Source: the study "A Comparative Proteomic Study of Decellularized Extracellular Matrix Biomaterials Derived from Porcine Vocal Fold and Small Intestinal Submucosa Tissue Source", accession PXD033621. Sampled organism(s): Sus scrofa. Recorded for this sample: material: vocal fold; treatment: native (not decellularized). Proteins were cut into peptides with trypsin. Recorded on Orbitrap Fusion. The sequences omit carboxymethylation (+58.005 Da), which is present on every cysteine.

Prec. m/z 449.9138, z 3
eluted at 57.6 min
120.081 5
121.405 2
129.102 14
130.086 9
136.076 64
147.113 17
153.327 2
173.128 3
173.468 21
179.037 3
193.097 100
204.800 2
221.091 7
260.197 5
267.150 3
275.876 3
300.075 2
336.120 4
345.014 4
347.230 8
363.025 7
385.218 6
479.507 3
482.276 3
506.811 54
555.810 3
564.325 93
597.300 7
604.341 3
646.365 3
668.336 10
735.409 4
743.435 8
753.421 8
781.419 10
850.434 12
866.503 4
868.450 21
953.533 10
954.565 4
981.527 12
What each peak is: y1 = 147.113; y2 = 260.197; y3 = 347.230; y7 = 743.435; y9(2+) = 506.811; y10(2+) = 564.325; b2 = 221.091; b3 = 336.120; y1-H2O = 129.102; y1-NH3 = 130.086; y10-NH3(2+) = 555.810; a2 = 193.097; int. DLR = 385.218; int. DLRP = 482.276; imm(Y) = 136.076
Top candidate: GYDLRPDAISIK (very strong, 99%)
Molecular formula: C60H98N16O19; Calculated monoisotopic mass: 1346.7194 Da; Bonds covered: 6 of 11; Measured neutral mass: 1346.720 Da